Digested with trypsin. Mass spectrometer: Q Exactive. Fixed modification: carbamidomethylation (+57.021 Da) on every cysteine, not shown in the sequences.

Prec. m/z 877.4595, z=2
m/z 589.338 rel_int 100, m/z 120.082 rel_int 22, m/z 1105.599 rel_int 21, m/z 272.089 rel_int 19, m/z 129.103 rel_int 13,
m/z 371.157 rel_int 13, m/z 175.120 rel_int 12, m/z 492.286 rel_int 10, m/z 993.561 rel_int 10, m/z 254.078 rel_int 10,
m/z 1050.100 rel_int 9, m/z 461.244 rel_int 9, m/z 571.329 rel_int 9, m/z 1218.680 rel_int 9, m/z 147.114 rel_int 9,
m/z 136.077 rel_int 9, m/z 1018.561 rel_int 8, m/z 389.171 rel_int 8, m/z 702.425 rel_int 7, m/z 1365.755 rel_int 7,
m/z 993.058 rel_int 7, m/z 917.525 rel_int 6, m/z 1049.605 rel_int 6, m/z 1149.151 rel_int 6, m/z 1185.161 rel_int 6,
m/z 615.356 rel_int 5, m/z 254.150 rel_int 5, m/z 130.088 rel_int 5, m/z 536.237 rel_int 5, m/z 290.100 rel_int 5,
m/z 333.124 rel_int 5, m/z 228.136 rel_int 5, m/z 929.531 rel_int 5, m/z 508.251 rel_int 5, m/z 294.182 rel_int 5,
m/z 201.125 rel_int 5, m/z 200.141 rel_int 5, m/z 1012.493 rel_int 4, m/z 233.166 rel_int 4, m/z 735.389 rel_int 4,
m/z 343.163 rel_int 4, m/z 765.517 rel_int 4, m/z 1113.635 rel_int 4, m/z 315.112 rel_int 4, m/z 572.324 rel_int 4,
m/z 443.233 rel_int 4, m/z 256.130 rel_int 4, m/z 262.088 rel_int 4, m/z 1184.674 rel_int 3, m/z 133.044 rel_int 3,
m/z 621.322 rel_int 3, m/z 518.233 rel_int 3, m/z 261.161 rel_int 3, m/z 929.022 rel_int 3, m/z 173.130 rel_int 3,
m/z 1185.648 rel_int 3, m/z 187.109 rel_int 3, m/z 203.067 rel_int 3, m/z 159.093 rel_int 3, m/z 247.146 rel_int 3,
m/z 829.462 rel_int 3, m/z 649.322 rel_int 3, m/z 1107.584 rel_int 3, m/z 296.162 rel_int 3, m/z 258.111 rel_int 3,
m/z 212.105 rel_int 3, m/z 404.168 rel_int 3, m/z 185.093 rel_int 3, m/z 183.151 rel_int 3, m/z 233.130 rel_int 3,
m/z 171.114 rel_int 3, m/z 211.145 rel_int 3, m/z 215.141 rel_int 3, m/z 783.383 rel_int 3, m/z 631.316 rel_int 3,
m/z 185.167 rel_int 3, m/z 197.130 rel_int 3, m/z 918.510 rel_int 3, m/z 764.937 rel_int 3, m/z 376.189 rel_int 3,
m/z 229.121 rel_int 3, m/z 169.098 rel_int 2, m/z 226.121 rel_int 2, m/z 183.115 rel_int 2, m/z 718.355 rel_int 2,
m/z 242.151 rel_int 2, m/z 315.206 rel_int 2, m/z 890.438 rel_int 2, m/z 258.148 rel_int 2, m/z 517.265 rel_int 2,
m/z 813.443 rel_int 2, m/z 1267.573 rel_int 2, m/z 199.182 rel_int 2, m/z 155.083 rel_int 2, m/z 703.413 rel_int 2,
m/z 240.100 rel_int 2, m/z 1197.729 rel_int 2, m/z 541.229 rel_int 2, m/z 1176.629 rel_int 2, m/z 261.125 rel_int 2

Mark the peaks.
{"147.114": "y1", "294.182": "y2", "492.286": "y4", "589.338": "y5", "702.425": "y6", "917.525": "y8", "1018.561": "y9", "1105.599": "y10", "1218.680": "y11", "1365.755": "y12", "203.067": "b2", "290.100": "b3", "389.171": "b4", "536.237": "b5", "649.322": "b6", "129.103": "y1-H2O", "130.088": "y1-NH3", "571.329": "y5-H2O", "813.443": "y7-NH3", "272.089": "b3-H2O", "371.157": "b4-H2O", "518.233": "b5-H2O", "631.316": "b6-H2O", "718.355": "b7-H2O", "169.098": "internal SV-H2O", "173.130": "internal LS-CO", "183.115": "internal LS-H2O", "183.151": "internal LP-CO", "187.109": "internal SV", "201.125": "internal LS", "211.145": "internal LP", "233.166": "internal FL-CO", "242.151": "internal QL", "247.146": "internal VF", "261.161": "internal FL", "296.162": "internal PPT", "443.233": "internal PPTF", "120.082": "F immonium"}

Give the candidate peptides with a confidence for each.
DSSVFLSTSQLPPTFK 99%